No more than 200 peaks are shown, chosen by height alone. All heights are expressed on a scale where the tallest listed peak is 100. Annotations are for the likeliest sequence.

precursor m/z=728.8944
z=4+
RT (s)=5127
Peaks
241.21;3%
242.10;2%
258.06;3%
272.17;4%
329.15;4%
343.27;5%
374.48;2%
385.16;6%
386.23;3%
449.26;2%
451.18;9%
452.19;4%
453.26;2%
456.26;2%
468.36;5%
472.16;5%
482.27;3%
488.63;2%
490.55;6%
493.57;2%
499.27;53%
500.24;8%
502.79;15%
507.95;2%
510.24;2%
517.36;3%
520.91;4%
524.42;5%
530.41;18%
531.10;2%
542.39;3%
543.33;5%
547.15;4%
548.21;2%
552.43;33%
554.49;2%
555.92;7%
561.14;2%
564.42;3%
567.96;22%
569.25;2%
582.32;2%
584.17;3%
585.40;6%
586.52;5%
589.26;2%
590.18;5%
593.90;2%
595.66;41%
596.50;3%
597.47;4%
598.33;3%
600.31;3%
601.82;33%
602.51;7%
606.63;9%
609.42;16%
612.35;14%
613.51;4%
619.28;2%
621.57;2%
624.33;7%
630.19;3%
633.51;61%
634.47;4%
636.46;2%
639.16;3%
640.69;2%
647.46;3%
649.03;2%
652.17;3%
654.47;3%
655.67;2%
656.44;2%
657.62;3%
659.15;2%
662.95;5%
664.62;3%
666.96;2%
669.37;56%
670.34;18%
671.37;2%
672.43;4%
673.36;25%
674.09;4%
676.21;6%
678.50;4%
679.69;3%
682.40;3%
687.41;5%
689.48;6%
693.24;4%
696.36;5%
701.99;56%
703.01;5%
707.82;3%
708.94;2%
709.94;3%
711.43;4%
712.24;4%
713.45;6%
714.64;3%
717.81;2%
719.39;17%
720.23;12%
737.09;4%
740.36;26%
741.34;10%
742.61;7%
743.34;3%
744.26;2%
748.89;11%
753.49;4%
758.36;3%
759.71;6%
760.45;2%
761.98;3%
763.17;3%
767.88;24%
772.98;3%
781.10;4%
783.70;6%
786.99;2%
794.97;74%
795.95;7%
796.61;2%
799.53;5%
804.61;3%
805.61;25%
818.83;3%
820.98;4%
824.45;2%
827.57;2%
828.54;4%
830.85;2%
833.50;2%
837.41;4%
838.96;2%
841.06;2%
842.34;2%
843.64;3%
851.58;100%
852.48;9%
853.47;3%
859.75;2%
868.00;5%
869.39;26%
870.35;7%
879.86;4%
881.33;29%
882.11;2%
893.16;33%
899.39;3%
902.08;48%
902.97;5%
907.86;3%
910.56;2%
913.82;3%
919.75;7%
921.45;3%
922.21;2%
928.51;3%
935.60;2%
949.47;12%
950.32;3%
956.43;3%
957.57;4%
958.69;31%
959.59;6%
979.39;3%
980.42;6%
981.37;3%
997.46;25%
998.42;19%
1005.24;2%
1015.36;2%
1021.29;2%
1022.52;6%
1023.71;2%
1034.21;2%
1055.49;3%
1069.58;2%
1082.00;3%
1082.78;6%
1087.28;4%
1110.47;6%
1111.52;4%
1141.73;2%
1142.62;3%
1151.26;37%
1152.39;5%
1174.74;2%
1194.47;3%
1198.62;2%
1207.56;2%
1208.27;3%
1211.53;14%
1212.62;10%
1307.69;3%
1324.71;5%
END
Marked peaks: y2 +D[Dehydrated]R 272.17, y3 +L 385.16, y4 +N 499.27, y5 +I 612.35, y6 +G 669.37, y7 +A 740.36, y8 +E 869.39, y9 +Q 997.46, y11 +TL 1211.53, y11^2 606.63, y12 +I 1324.71, b3 +[TMTpro]-RVE 689.48, b6^2 +ESV 502.79, b7^2 +V 552.43, b8^2 +N 609.42, b9^2 +Q 673.36, b10^2 +G 701.99, b11^2 +W 794.97, b12^2 +I 851.58, b13^2 +T 902.08, b14^2 +L 958.69, b18^2 1151.26, b13-H2O^2 893.16, b14-H2O^2 949.47, y4 M+1 500.24, y5 M+1 613.51, y6 M+1 670.34, y7 M+1 741.34, y8 M+1 870.35, y9 M+1 998.42, y11 M+1 1212.62
Best hit: [TMTpro]-RVEESVVNQGWITLQEAGINLD[Dehydrated]R - fairly high, 85%
Modifications: a TMTpro tag on the N-terminus and dehydration on D22 | Formula: C121[13C]7H207N35[15N]2O40 | Calculated mass: 2911.5477 Da | Mass error: +0.3 ppm | Share of listed intensity explained: 49% | Source protein: Bifunctional ligase/repressor BirA (birA, P06709) | Protein positions: 213-235 | Protein's organism: Escherichia coli | Observed mass: 2911.548 Da

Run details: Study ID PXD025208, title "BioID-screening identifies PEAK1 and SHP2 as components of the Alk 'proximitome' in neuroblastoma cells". The sample is from Homo sapiens. Sample details: strain: neuroblastoma cell line expressing inducible ALK-BirA*; material: cells; extract: streptavidin pull-down of biotinylated proteins. Enzyme used for proteolysis: trypsin. MS2 spectra: CID, acquired on Orbitrap Fusion Lumos. Low-resolution MS/MS; allow 0.5 m/z on fragment masses.